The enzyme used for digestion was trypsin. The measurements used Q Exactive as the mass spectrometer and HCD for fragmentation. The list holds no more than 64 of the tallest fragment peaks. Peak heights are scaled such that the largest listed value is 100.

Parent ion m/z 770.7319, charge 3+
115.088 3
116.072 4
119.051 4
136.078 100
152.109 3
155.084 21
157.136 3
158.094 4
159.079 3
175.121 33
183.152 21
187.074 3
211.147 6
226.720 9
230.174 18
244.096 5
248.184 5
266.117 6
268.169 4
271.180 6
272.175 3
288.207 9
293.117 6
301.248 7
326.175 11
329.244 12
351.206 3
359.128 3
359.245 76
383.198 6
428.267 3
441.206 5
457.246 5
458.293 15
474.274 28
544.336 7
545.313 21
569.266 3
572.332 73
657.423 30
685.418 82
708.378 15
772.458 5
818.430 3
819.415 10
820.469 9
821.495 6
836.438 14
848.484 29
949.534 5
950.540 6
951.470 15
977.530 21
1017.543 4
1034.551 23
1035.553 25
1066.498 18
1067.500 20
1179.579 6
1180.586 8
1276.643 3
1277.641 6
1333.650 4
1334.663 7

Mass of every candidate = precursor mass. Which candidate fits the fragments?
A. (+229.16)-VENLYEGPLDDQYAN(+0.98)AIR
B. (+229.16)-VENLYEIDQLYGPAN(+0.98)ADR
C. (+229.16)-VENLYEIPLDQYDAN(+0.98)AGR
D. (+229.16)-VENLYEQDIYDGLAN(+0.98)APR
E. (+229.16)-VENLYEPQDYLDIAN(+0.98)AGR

A, i.e. (+229.16)-VENLYEGPLDDQYAN(+0.98)AIR. Tally of matched b and y ions: 19 for A, 8 for B, 8 for C, 9 for D and 8 for E.

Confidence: near certain, 99%
Assigned peaks: 136.078 is immonium Y, 155.084 is int. GP, 158.094 is y1-NH3, 159.079 is int. EG-CO, 175.121 is y1, 183.152 is int. PL-CO, 187.074 is int. EG, 211.147 is int. PL, 230.174 is intact tag, 244.096 is int. EN, 268.169 is int. GPL, 271.180 is y2-NH3, 288.207 is y2, 293.117 is int. YE, 301.248 is a1, 326.175 is int. PLD, 329.244 is b1, 359.128 is int. DDQ, 359.245 is y3, 383.198 is int. GPLD, 441.206 is int. PLDD, 457.246 is y4-NH3, 458.293 is b2, 474.274 is y4, 544.336 is a3, 545.313 is y5, 569.266 is int. PLDDQ, 572.332 is b3, 657.423 is a4, 685.418 is b4, 708.378 is y6, 819.415 is y7-NH3, 836.438 is y7, 848.484 is b5, 949.534 is a6, 950.540 is a6 iso1, 951.470 is y8, 977.530 is b6, 1034.551 is b7, 1035.553 is b7 iso1, 1066.498 is y9, 1067.500 is y9 iso1, 1179.579 is y10, 1180.586 is y10 iso1, 1276.643 is y11, 1333.650 is y12